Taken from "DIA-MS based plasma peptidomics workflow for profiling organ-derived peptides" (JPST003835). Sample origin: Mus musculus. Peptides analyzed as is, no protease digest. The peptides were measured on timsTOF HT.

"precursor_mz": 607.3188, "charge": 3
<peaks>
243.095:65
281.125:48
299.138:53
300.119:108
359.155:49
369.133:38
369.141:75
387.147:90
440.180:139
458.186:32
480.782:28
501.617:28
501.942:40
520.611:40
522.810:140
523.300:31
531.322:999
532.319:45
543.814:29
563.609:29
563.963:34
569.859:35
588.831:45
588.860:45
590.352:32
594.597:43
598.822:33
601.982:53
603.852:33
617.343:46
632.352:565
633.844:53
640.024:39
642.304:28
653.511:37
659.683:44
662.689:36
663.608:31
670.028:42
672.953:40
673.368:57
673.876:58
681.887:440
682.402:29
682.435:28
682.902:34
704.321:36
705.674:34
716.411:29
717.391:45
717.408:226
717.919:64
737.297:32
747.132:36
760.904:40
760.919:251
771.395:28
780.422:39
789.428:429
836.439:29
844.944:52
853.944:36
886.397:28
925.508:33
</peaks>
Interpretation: [Acetyl]-AEGSAVSDPQHAARLLR, confident
Modified residues: acetylation on the N-terminus | Formula: C76H126N26O26 | Explained intensity: 71% | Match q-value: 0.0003 | Protein match: Gigaxonin (Gan, Q8CA72) | Protein's organism: Mus musculus
Fragment ions:
<peaks>
243.095:65 b2
281.125:48 unassigned
299.138:53 unassigned
300.119:108 b3
359.155:49 a4
369.133:38 unassigned
369.141:75 b4-H2O
387.147:90 b4
440.180:139 b5-H2O
458.186:32 b5
480.782:28 unassigned
501.617:28 unassigned
501.942:40 unassigned
520.611:40 unassigned
522.810:140 y9-NH3++
523.300:31 unassigned
531.322:999 y9++
532.319:45 unassigned
543.814:29 unassigned
563.609:29 unassigned
563.963:34 unassigned
569.859:35 unassigned
588.831:45 y10++
588.860:45 unassigned
590.352:32 unassigned
594.597:43 unassigned
598.822:33 unassigned
601.982:53 unassigned
603.852:33 unassigned
617.343:46 unassigned
632.352:565 y11++
633.844:53 unassigned
640.024:39 unassigned
642.304:28 unassigned
653.511:37 unassigned
659.683:44 unassigned
662.689:36 unassigned
663.608:31 unassigned
670.028:42 unassigned
672.953:40 unassigned
673.368:57 y12-NH3++
673.876:58 y12-NH3++ iso1
681.887:440 y12++
682.402:29 unassigned
682.435:28 y6-NH3
682.902:34 unassigned
704.321:36 unassigned
705.674:34 unassigned
716.411:29 unassigned
717.391:45 unassigned
717.408:226 y13++
717.919:64 unassigned
737.297:32 unassigned
747.132:36 unassigned
760.904:40 unassigned
760.919:251 y14++
771.395:28 unassigned
780.422:39 y15-H2O++
789.428:429 y15++
836.439:29 unassigned
844.944:52 y16-H2O++
853.944:36 y16++
886.397:28 unassigned
925.508:33 unassigned
</peaks>